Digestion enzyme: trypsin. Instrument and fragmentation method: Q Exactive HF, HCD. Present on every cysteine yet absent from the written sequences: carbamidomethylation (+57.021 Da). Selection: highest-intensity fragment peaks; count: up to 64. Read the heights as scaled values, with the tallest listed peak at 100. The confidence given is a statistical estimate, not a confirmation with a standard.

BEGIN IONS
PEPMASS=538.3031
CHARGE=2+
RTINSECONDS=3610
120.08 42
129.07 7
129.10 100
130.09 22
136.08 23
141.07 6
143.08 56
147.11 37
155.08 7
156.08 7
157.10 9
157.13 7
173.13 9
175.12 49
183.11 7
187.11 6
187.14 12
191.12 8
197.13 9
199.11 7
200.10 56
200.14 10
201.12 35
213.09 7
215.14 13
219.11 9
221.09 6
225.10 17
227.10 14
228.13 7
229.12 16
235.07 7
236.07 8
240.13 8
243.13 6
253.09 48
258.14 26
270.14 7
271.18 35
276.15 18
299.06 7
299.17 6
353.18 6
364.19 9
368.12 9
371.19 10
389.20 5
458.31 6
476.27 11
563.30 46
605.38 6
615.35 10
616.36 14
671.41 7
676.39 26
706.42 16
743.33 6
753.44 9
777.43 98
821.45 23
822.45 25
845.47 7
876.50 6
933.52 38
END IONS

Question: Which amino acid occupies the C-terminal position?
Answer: Lysine, K.

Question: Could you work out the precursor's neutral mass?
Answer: 1074.592 Da = 2 × (m/z − 1.00728).

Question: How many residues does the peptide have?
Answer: A total of 11 residues.

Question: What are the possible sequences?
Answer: AAGVTISSIEK (near certain, 99%)

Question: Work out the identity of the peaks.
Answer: y1-H2O = 129.10 | y7 = 777.43 | b3 = 200.10 | b2 = 143.08 | y5 = 563.30 | y9 = 933.52 | y1 = 147.11 | a4 = 271.18 | y2-H2O = 258.14 | y6 = 676.39 | y1-NH3 = 130.09 | y2 = 276.15 | y4 = 476.27 | int(AGV) = 228.13 | y8 = 876.50 | b4 = 299.17 | int(TISS) = 389.20

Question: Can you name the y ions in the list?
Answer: y1, y2, y4, y5, y6, y7, y8 and y9.

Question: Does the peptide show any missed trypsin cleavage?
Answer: None were missed.

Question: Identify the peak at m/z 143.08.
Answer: m/z: 143.08 | Ion: b2 | Description: the first 2 residues (AA), charge 1+